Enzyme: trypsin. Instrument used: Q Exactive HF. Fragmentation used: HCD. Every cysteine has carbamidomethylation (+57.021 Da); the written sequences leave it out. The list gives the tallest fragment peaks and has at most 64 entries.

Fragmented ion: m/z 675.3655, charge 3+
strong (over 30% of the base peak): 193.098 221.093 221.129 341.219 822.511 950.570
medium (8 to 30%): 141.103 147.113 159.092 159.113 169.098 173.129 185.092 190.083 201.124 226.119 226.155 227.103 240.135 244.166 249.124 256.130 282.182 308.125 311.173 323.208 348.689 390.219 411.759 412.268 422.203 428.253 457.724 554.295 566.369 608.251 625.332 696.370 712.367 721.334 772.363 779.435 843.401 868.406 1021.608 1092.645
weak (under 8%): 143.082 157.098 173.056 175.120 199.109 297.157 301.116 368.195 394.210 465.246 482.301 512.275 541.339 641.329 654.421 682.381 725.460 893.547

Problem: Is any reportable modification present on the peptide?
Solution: No, none to report.

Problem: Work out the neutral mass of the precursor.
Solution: From (m/z − 1.00728) × 3 we get 2023.075 Da.

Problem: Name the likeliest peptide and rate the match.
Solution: GYSPAAATAAAAAGAPALLSPPK 99%

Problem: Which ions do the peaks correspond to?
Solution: y1 +K = 147.113; y2 +P = 244.166; y3 +P = 341.219; y4 +S = 428.253; y5 +L = 541.339; y6 +L = 654.421; y7 +A = 725.460; y8 +P = 822.511; y8(2+) = 411.759; y9 +A = 893.547; y10 +G = 950.570; y11 +A = 1021.608; y12 +A = 1092.645; b2 +GY = 221.093; b3 +S = 308.125; y2-H2O = 226.155; y3-H2O = 323.208; b9-H2O = 772.363; b10-H2O = 843.401; a2 = 193.098; internal-PA-CO = 141.103; internal-AA = 143.082; internal-SP-CO = 157.098; internal-PA = 169.098; internal-LS-CO = 173.129; internal-SP = 185.092; internal-LS = 201.124; internal-GAP = 226.119; internal-PAA = 240.135; internal-SPA = 256.130; internal-PAL = 282.182; internal-AGAP = 297.157; internal-PAAA = 311.173; internal-PALLS = 482.301

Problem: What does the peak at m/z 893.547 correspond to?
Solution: m/z 893.547 is labelled y9, which refers to the last 9 residues (APALLSPPK), charge 1+.